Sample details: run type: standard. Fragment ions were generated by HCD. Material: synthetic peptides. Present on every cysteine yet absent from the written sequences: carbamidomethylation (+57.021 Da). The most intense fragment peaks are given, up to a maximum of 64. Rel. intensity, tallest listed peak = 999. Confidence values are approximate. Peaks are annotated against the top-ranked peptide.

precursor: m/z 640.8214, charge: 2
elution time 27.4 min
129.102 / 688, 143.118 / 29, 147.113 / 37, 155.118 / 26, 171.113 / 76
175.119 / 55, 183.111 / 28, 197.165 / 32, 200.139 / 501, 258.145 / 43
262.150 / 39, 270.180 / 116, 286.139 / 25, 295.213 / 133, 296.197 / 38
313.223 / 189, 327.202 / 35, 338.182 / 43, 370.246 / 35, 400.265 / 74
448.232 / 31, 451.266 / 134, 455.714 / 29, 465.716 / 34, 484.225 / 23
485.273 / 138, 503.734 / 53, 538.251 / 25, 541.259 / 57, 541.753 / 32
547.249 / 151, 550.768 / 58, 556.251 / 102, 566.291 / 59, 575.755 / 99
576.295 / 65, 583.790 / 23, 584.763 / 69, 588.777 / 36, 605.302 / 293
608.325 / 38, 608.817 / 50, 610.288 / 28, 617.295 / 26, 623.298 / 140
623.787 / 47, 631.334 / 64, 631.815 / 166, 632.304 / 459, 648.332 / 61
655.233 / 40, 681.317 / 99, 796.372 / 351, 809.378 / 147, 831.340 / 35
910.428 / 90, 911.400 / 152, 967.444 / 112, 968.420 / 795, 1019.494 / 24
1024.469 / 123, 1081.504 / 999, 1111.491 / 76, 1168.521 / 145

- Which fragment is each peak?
    175.12 y(1)
  262.15 y(2)
  448.23 y(3)
  796.37 y(7)
  911.40 y(8)
  968.42 y(9)
  1081.50 y(10)
  541.26 y(10)^2
  605.30 y(11)^2
  200.14 b(2)
  313.22 b(3)
  370.25 b(4)
  485.27 b(5)
  648.33 b(6)
  1019.49 b(10)
  183.11 b(2)-NH3
  295.21 b(3)-H2O
  296.20 b(3)-NH3
  631.82 parent-H2O^2
  632.30 parent-NH3^2
  143.12 internal LG-CO
  171.11 internal LG
  286.14 internal LGD

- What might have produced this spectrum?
  1. AKLGDYGGAWSR [99%]

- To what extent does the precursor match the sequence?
  The m/z should be 640.8227 in theory, so the error is -2.1 ppm.

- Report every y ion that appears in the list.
  y1, y2, y3, y7, y8, y9, y10 and y11.

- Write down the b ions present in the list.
  b2, b3, b4, b5, b6 and b10.

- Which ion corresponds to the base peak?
  It is y(10) at m/z 1081.504: the last 10 residues (LGDYGGAWSR), charge 1+.